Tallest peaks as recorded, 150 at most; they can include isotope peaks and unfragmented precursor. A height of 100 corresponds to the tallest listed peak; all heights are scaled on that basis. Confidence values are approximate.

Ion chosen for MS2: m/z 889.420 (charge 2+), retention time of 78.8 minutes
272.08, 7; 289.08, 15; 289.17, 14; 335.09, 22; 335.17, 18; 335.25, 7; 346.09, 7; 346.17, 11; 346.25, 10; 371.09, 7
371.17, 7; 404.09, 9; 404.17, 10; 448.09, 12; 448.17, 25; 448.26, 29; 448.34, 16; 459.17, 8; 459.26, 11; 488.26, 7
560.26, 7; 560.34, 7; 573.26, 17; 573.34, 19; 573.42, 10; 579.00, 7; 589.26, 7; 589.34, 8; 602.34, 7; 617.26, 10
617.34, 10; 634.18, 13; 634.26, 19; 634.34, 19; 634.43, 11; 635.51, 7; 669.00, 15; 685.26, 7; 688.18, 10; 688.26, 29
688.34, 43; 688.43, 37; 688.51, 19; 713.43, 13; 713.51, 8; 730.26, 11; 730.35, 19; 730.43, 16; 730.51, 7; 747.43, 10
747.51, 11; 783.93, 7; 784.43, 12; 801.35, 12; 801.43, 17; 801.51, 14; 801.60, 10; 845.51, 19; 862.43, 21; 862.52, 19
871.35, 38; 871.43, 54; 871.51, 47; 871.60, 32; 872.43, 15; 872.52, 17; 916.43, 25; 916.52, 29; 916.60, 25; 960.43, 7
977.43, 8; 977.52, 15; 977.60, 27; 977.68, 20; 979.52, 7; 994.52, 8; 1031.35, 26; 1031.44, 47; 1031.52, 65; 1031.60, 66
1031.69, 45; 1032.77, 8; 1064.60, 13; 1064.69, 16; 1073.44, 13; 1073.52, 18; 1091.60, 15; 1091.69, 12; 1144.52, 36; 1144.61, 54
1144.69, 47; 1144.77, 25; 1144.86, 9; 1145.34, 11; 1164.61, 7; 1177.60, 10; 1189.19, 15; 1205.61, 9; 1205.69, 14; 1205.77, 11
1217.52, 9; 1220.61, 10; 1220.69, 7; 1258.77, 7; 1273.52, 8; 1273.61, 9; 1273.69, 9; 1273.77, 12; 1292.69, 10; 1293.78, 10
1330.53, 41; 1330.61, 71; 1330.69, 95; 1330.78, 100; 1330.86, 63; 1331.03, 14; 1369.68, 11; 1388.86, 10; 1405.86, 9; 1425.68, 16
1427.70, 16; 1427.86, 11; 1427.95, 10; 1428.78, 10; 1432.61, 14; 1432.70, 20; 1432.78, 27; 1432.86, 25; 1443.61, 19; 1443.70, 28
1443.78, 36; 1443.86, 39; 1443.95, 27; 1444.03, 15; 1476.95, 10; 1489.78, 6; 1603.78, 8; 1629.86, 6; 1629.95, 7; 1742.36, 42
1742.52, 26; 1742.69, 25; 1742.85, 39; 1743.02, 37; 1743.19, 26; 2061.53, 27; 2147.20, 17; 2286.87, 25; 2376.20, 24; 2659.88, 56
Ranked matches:
1. (cam)-YNIGEIDDIDNLGNR (confidence 0.70)
Neutral mass: 1776.825 Da
Assigned peaks: 289.08 -> y2 | 346.17 -> y3 | 459.26 -> y4 | 573.34 -> y5 | 688.34 -> y6 | 801.43 -> y7 | 916.52 -> y8 | 1031.60 -> y9 | 1144.61 -> y10 | 1273.77 -> y11 | 1330.78 -> y12 | 1443.86 -> y13 | 335.09 -> b2 | 448.26 -> b3 | 634.26 -> b5 | 747.51 -> b6 | 862.43 -> b7 | 977.60 -> b8 | 1205.69 -> b10 | 1432.78 -> b12 | 1489.78 -> b13 | 1603.78 -> b14 | 272.08 -> y2-17 | 784.43 -> y7-17 | 1425.68 -> y13-18 | 713.51 -> y13-18(2+) | 488.26 -> b4-17 | 617.26 -> b5-17 | 730.35 -> b6-17 | 845.51 -> b7-17 | 960.43 -> b8-17 | 1073.52 -> b9-17

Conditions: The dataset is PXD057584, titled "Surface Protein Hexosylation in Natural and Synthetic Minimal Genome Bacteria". Species listed for the study: Mycoplasmoides genitalium G37 and Mycoplasma mycoides subsp. capri str. GM12. The sample: strain: JCVI-Syn3A; material: membrane-enriched cell fraction; genotype: synthetic minimal genome; medium: SP4 medium with 3 mg/mL maltose; time: stationary phase; extract: trypsin/Lys-C digest, C18 cleanup. The protease used was trypsin. Instrument = LTQ Orbitrap Velos Pro. Fragment tolerance: 0.5 m/z.